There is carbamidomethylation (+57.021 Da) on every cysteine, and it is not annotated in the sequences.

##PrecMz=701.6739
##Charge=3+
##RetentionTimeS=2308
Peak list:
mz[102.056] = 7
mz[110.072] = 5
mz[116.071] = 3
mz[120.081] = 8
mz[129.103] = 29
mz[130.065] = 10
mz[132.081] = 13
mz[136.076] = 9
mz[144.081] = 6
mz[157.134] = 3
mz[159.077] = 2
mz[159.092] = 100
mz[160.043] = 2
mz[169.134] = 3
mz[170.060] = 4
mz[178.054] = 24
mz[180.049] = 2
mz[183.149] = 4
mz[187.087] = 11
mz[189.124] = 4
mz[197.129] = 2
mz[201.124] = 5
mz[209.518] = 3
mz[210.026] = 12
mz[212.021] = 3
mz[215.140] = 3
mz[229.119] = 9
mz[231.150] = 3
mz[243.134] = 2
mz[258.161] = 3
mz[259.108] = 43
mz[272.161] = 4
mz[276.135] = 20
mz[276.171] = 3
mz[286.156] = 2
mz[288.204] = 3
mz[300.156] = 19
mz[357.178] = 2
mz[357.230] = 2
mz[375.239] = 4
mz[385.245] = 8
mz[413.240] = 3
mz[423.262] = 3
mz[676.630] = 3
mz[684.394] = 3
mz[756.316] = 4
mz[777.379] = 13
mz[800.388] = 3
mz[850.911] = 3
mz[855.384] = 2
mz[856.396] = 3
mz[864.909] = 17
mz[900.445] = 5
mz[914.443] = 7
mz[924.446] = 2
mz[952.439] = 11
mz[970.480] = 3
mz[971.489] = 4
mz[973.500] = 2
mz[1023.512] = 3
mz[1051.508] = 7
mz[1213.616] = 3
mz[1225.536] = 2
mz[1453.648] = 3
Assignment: KFVETGDPVPRDEEEVWA
P(correct): 0.90
Molecular formula: C94H139N23O32; Calculated mass: 2101.9956 Da; Explained intensity: 38%; Backbone bonds with an ion: 7 of 17; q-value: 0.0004; Order not fixed by the main ion series: K1-F2, E4-D7, P8-V9, P10-E14, W17-A18
Peaks accounted for:
- y(2), 276.14
- b(2), 276.17
- b(3), 375.24
- b(7), 777.38
- b(9), 973.50
- b(14)++, 800.39
- b(15)++, 864.91
- b(16)++, 914.44
- b(2)-H2O, 258.16
- b(3)-H2O, 357.23
- b(15)-NH3++, 856.40
- int(PRDEEE), 756.32
- E immonium, 102.06
- F immonium, 120.08
- W immonium, 159.09

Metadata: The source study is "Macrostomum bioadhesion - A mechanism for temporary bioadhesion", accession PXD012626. In terms of species, the sample is from Macrostomum lignano. Sample conditions: strain: DV1; material: tail tissue; extract: deglycosylated. The digest was prepared with Lys-N. Mass spectrometer: Q Exactive. Fragmentation method: HCD.